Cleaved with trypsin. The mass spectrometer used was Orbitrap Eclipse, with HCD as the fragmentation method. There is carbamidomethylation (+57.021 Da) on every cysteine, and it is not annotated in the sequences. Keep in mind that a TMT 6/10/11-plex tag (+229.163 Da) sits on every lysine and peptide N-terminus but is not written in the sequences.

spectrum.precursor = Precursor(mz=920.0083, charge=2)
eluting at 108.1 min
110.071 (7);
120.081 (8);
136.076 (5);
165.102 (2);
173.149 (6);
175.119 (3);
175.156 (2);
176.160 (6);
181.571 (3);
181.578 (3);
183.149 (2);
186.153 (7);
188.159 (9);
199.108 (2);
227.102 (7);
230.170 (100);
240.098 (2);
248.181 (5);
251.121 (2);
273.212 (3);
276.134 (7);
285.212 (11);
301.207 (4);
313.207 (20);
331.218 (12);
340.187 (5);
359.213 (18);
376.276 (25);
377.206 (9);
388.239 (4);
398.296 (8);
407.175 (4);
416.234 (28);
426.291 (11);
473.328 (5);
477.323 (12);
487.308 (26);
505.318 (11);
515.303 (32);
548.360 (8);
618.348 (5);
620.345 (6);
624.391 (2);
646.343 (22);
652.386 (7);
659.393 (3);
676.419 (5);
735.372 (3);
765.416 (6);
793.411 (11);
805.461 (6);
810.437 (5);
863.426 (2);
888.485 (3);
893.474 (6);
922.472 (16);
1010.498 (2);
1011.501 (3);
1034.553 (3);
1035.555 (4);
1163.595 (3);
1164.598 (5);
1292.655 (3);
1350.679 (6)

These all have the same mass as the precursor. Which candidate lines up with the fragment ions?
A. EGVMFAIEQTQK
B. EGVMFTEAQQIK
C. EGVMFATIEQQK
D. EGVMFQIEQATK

D fits best.

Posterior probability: 99%
Assignments: 230.17 [tag ion], 515.30 [b3], 416.23 [b2], 487.31 [a3], 376.28 [y1], 646.34 [b4], 359.21 [b1], 477.32 [y2], 331.22 [a1], 793.41 [b5], 120.08 [imm F], 548.36 [y3], 765.42 [a5], 805.46 [y5], 618.35 [a4], 676.42 [y4], 1035.56 [b7 isotope], 388.24 [a2], 407.18 [internal MFQ], 1034.55 [b7], 1163.60 [b8], 659.39 [y4-NH3]
Another precursor seems to contribute: M[+15.9949]LPELFQDDEK, 2+, precursor 919.98. Ions: 505.32 [y2], 620.35 [y3], 735.37 [y4], 863.43 [y5], 1010.50 [y6]